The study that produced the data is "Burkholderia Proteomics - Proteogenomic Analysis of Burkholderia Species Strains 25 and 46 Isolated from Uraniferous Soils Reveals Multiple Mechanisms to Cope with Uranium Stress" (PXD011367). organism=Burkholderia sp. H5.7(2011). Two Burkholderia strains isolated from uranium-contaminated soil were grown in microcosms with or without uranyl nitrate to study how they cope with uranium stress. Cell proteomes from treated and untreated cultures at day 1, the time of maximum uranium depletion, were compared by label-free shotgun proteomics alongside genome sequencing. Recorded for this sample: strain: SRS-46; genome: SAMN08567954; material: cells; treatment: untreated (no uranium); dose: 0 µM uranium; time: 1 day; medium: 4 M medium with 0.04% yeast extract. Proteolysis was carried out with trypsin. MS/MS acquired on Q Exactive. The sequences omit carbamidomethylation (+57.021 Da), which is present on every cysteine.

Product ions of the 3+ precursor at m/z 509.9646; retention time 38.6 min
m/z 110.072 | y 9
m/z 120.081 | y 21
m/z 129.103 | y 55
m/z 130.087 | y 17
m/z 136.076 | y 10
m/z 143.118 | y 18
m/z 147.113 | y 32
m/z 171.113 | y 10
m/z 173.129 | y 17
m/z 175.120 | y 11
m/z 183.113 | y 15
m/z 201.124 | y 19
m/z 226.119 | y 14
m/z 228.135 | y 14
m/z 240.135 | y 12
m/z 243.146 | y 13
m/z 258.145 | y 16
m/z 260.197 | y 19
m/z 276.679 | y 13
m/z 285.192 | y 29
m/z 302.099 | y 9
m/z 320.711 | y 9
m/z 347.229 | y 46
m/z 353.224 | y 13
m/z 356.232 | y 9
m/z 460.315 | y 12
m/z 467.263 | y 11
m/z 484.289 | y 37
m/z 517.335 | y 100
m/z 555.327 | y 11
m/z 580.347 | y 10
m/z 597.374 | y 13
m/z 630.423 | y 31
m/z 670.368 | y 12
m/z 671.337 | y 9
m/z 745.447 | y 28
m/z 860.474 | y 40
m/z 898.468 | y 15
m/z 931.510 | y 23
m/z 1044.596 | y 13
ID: LNKQIADDLGISIK
Probability correct: 99%
PTMs: none
Chemical formula: C67H118N18O22
Precursor mass error: +3.4 ppm
Backbone bonds with an ion: 12 of 13
Neutral mass: 1526.872 Da
Peak labels:
m/z 110.072 | y 9 | assignment ?
m/z 120.081 | y 21 | assignment ?
m/z 129.103 | y 55 | assignment y1-H2O
m/z 130.087 | y 17 | assignment y1-NH3
m/z 136.076 | y 10 | assignment ?
m/z 143.118 | y 18 | assignment internal LG-CO
m/z 147.113 | y 32 | assignment y1
m/z 171.113 | y 10 | assignment internal LG
m/z 173.129 | y 17 | assignment internal IS-CO
m/z 175.120 | y 11 | assignment ?
m/z 183.113 | y 15 | assignment internal IS-H2O
m/z 201.124 | y 19 | assignment internal IS
m/z 226.119 | y 14 | assignment ?
m/z 228.135 | y 14 | assignment b2
m/z 240.135 | y 12 | assignment internal GIS-H2O
m/z 243.146 | y 13 | assignment internal NK
m/z 258.145 | y 16 | assignment internal GIS
m/z 260.197 | y 19 | assignment y2
m/z 276.679 | y 13 | assignment ?
m/z 285.192 | y 29 | assignment ?
m/z 302.099 | y 9 | assignment internal ADD
m/z 320.711 | y 9 | assignment ?
m/z 347.229 | y 46 | assignment y3
m/z 353.224 | y 13 | assignment ?
m/z 356.232 | y 9 | assignment b3
m/z 460.315 | y 12 | assignment y4
m/z 467.263 | y 11 | assignment b4-NH3
m/z 484.289 | y 37 | assignment b4
m/z 517.335 | y 100 | assignment y5
m/z 555.327 | y 11 | assignment ?
m/z 580.347 | y 10 | assignment b5-NH3
m/z 597.374 | y 13 | assignment b5
m/z 630.423 | y 31 | assignment y6
m/z 670.368 | y 12 | assignment ?
m/z 671.337 | y 9 | assignment ?
m/z 745.447 | y 28 | assignment y7
m/z 860.474 | y 40 | assignment y8
m/z 898.468 | y 15 | assignment b8
m/z 931.510 | y 23 | assignment y9
m/z 1044.596 | y 13 | assignment y10